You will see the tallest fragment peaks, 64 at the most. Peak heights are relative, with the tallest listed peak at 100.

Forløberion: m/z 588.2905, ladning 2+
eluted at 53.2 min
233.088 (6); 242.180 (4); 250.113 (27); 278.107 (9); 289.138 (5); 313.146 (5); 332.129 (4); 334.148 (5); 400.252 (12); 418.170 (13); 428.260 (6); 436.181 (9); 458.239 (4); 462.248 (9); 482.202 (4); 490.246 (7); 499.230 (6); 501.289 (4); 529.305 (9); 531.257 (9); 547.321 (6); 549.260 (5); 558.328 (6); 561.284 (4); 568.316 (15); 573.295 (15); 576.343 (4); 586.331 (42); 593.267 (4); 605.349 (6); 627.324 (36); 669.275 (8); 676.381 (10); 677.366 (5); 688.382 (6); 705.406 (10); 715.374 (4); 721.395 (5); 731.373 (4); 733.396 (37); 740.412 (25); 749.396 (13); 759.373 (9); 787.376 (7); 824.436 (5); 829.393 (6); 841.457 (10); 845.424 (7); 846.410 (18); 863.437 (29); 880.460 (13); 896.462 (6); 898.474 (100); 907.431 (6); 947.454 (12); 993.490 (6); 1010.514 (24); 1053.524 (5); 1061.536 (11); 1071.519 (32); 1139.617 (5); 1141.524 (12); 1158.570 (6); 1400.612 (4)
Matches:
#1 NYGTIKWFF (0.99)
Modified residues: none | Chemical formula: C60H78N12O13 | Calculated mass: 1174.5811 Da | Mass error: -12.5 ppm | Share of listed intensity explained: 54% | From protein: P2X purinoceptor 7 (P2RX7, Q99572) | Protein positions: 25-33 | Protein's organism: Homo sapiens | Observed mass: 1174.566 Da
Peak assignments: {"242.180": "internal IK", "250.113": "a2", "278.107": "b2", "313.146": "y2", "334.148": "internal WF", "400.252": "internal GTIK", "418.170": "b4-H2O", "428.260": "internal IKW", "436.181": "b4", "462.248": "internal KWF", "499.230": "y3", "529.305": "internal TIKW", "549.260": "b5", "627.324": "y4", "677.366": "b6", "740.412": "y5", "824.436": "y6-NH3", "841.457": "y6", "845.424": "b7-H2O", "846.410": "b7-NH3", "863.437": "b7", "880.460": "y7-H2O", "898.474": "y7", "993.490": "b8-NH3", "1010.514": "b8", "1061.536": "y8"}

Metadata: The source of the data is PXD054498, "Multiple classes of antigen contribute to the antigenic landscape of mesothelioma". This sample is of Homo sapiens origin. Experimental condition: material: pleural effusion cells; clinical group: epithelioid malignant pleural mesothelioma; extract: HLA class I peptides (W6/32 immunoprecipitation). Enzyme field: none; sample not digested. The mass spectrometer used for acquisition was Bruker Daltonics timsTOF series.